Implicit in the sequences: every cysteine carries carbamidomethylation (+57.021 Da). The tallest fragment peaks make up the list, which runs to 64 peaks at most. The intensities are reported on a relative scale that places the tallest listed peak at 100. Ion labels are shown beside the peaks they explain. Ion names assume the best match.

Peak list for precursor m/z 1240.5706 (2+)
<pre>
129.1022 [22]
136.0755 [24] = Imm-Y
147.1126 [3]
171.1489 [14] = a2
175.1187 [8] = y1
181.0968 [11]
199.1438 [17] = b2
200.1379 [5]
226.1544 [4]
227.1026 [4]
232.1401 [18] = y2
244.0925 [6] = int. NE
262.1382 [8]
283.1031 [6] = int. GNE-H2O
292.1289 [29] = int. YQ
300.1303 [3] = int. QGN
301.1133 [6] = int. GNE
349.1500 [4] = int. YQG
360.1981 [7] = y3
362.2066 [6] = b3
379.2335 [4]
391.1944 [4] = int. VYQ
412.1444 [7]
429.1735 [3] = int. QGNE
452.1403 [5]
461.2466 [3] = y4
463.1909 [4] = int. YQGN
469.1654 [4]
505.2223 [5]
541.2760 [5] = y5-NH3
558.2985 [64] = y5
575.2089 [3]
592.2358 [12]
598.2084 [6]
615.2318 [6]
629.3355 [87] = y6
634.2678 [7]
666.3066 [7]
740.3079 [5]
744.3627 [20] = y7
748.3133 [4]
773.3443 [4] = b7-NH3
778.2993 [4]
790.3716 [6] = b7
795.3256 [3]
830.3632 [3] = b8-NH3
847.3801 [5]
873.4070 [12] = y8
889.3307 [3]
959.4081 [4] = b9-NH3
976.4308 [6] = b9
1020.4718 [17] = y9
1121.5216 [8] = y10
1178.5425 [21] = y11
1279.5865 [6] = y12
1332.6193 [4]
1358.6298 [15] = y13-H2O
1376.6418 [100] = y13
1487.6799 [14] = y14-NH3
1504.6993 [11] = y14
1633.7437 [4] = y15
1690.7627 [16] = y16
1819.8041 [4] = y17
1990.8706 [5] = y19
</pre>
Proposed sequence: VVYQGNEGEQPTGTFEDAPTQGR
Probability correct: 99%
Next best: none
Modifications: none
Mass error: +0.6 ppm
Share of listed intensity explained: 80%
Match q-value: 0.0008
Neutral mass: 2479.127 Da

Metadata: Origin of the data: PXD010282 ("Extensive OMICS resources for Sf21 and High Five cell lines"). Species in the dataset: Spodoptera frugiperda and Trichoplusia ni. The sample: strain: Sf21; material: cells; extract: tryptic peptides, high pH reversed-phase prefractionated; method: MaxQuant Andromeda peak list, HCD FTMS. Proteins were proteolysed with trypsin. Fragment m/z values are singly charged equivalents where a charge could be assigned, and as recorded otherwise.